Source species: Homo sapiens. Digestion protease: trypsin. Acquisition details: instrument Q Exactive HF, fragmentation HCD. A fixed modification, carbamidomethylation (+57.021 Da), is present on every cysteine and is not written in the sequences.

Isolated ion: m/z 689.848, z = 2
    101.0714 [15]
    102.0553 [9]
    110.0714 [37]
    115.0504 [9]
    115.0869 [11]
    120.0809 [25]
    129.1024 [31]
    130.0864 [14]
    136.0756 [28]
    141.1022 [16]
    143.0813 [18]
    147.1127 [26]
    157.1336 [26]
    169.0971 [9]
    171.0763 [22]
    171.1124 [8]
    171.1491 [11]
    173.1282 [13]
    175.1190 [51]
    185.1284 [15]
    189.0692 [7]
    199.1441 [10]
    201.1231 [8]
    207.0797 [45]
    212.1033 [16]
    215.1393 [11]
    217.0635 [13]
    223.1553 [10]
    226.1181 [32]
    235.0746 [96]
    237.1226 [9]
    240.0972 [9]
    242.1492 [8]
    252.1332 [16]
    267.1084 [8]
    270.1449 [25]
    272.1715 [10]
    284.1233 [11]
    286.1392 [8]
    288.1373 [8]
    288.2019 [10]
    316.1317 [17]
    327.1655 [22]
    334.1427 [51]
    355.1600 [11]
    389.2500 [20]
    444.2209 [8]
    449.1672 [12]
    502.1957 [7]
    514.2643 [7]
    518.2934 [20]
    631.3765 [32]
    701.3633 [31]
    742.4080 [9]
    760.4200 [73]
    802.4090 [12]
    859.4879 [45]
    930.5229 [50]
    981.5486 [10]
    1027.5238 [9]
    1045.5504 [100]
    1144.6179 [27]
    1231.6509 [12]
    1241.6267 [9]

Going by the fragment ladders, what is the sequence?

A neutral mass of 1377.681 Da follows from the precursor at m/z 689.848 with charge 2+.

y series, read from the C-terminus, beginning at water plus a proton (19.018):
y1 175.1190: +156.1012 = R
y2 288.2019: +113.0829 = L/I
y3 389.2500: +101.0481 = T
y4 518.2934: +129.0434 = E
y5 631.3765: +113.0831 = L/I
y6 760.4200: +129.0435 = E
y7 859.4879: +99.0679 = V
y8 930.5229: +71.0350 = A
y9 1045.5504: +115.0275 = D
y10 1144.6179: +99.0675 = V
y11 1231.6509: +87.0330 = S
How far from the last y ion to MH+? 147.04 = M(+15.99)

The b ions, taken from the N-terminus, build up from a proton (1.007):
b2 235.0746: +234.0673 = a gap (could be M(+15.99) + S, in either order)
b3 334.1427: +99.0681 = V
b4 449.1672: +115.0245 = D

matched_peptide = M[Oxidation]SVDAVEIETLR; calculated_mass = 1377.681 Da. The steps do not tell L from I, so the letters chosen there are not shown by the ladders.

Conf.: high, 99%
Marked peaks: 1045.55 -> y9+ | 235.07 -> b2+ | 760.42 -> y6+ | 334.14 -> b3+ | 175.12 -> y1+ | 930.52 -> y8+ | 859.49 -> y7+ | 207.08 -> a2+ | 631.38 -> y5+ | 1144.62 -> y10+ | 270.14 -> b3-CH4SO+ | 171.08 -> b2-CH4SO+ | 389.25 -> y3+ | 518.29 -> y4+ | 316.13 -> b3-H2O+ | 217.06 -> b2-H2O+ | 1231.65 -> y11+ | 449.17 -> b4+ | 215.14 -> int. TL | 288.20 -> y2+ | 102.06 -> immonium E | 742.41 -> y6-H2O+ | 171.11 -> int. AV | 286.14 -> int. VDA | 502.20 -> b5-H2O+